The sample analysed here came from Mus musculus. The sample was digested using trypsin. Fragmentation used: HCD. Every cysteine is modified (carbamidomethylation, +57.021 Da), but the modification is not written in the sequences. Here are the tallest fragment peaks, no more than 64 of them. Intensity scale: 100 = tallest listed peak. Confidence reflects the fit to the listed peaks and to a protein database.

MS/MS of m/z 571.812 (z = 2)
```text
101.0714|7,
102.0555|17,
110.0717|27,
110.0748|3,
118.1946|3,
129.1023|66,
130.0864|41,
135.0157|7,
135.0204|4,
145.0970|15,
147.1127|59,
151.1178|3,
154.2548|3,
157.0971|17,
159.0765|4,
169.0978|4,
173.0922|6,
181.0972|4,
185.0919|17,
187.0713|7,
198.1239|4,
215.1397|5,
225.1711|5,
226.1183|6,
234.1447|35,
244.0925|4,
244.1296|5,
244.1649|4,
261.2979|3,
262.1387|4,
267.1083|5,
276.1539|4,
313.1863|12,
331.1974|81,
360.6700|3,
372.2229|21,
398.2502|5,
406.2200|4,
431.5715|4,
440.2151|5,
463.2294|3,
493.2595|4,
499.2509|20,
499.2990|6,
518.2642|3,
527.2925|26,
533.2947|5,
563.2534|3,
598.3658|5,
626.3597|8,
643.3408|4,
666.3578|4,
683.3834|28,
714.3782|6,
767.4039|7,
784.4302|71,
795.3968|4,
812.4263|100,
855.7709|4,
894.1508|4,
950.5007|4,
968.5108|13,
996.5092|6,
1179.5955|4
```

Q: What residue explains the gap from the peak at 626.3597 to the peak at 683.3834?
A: For a gap of 57.0237, the match is glycine (G), with residue mass 57.0215.

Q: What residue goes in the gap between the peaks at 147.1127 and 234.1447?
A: Delta = 87.0320; match: serine (S) (residue mass 87.0320).

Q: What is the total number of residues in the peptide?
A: A total of 10 residues.

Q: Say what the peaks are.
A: 147.1127 y1, 234.1447 y2, 331.1974 y3, 398.2502 b3, 527.2925 b4, 626.3597 b5, 683.3834 b6, 812.4263 b7, 996.5092 b9, 129.1023 y1-H2O, 130.0864 y1-NH3, 313.1863 y3-H2O, 499.2509 y5-H2O, 968.5108 y9-H2O, 666.3578 b6-NH3, 795.3968 b7-NH3, 499.2990 a4, 598.3658 a5, 784.4302 a7, 157.0971 internal-VG, 159.0765 internal-GE-CO, 185.0919 internal-PS, 187.0713 internal-GE, 101.0714 imm(Q), 102.0555 imm(E)

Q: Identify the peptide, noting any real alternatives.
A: {"RIQEVGEPSK": "high, 99%"}